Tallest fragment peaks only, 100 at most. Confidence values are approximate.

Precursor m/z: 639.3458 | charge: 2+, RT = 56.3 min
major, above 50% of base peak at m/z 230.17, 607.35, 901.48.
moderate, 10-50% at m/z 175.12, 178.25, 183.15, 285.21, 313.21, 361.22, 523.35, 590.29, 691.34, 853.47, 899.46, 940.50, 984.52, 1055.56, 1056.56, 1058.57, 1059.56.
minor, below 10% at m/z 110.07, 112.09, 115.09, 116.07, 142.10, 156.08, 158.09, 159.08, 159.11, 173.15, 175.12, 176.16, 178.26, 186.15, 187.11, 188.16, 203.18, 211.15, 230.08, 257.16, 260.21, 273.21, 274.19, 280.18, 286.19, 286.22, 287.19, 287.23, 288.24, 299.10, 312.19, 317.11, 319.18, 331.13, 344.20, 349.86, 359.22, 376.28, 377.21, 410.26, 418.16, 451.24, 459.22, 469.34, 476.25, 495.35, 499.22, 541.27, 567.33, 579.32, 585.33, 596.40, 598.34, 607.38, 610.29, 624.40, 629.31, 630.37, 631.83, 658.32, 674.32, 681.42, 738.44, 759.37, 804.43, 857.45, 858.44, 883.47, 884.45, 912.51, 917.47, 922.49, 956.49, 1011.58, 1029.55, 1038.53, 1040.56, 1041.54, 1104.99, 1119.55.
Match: (tmt)-M(ox)PITGGN(deam)SVR (confidence 99%)
Modified residues: a TMT 6/10/11-plex tag on the N-terminus, oxidation on M1 and deamidation on N7
Formula: C50[13C]4H93N14[15N]O18S
Precursor mass error: +9.6 ppm
Explained intensity: 59%
Cleavages seen: 8 of 9
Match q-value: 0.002
Species: Desulfitobacterium hafniense
Neutral mass: 1276.677 Da
Annotation: {"immonium R-NH3": 112.09, "y1-NH3+": 158.09, "y1+": 175.12, "int(GGN(deam))": 230.08, "cleaved tag": 230.17, "y2-NH3+": 257.16, "y2+": 274.19, "int(PIT)": 312.19, "int(GGN(deam)S)": 317.11, "int(TGGN(deam))": 331.13, "y3-NH3+": 344.20, "y3+": 361.22, "b1+": 377.21, "b2-CH4SO+": 410.26, "y9++": 451.24, "y4-NH3+": 459.22, "y4+": 476.25, "b3-CH4SO+": 523.35, "int(PITGGN(deam))": 541.27, "y6+": 590.29, "prec-CH4SO++": 607.35, "b4-CH4SO+": 624.40, "y7-NH3+": 674.32, "b5-CH4SO+": 681.42, "y7+": 691.34, "b6-CH4SO+": 738.44, "y8+": 804.43, "b7-CH4SO+": 853.47, "y9-H2O+": 883.47, "y9-NH3+": 884.45, "b7-H2O+": 899.46, "y9+": 901.48, "b7+": 917.47, "b8-CH4SO+": 940.50}

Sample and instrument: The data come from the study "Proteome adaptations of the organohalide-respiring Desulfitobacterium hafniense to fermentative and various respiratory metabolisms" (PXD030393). Species sampled: Desulfitobacterium hafniense DCB-2. Recorded for this sample: strain: DCB-2; material: cells; extract: OFF-Gel peptide fraction; fraction: 05. Peptides were generated by digestion with trypsin. Instrument used: Orbitrap Fusion Lumos. Fragmentation used: HCD.